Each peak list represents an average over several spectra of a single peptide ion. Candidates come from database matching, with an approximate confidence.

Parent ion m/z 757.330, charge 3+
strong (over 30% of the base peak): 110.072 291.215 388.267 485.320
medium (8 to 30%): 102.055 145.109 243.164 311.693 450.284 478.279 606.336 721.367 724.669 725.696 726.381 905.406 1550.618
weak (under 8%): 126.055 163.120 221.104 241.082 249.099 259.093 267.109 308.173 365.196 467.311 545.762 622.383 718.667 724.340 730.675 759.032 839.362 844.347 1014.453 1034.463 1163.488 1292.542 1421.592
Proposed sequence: (itraq4)-YGLQDS(ph)DEEEEEHPPK(itraq4), probability 99%
Calculated mass: 2268.9667 Da | Explained intensity: 88% | Bonds covered: 9 of 15 | From protein: Nuclear pore complex protein Nup98-Nup96 (Nup98, Q6PFD9) | Organism: Mus musculus | Order not shown by the fragments: S6-E12
Fragment annotation: imm(E) at 102.055; imm(H) at 110.072; tag ion at 145.109; internal EE-H2O at 241.082; y3++ at 243.164; internal EH-H2O at 249.099; internal EE at 259.093; internal EH at 267.109; y1 at 291.215; b1 at 308.173; y4++ at 311.693; b2 at 365.196; y2 at 388.267; a3 at 450.284; y3-H2O at 467.311; b3 at 478.279; y3 at 485.320; b4 at 606.336; y4 at 622.383; b5 at 721.367; precursor-H3PO4+++ at 724.669; b13-H3PO4++ at 844.347; b7-H3PO4 at 905.406; b8-H3PO4 at 1034.463; b9-H3PO4 at 1163.488; b10-H3PO4 at 1292.542; b11-H3PO4 at 1421.592; b12-H3PO4 at 1550.618

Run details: Taxonomy: Mus musculus. Fragmented by HCD.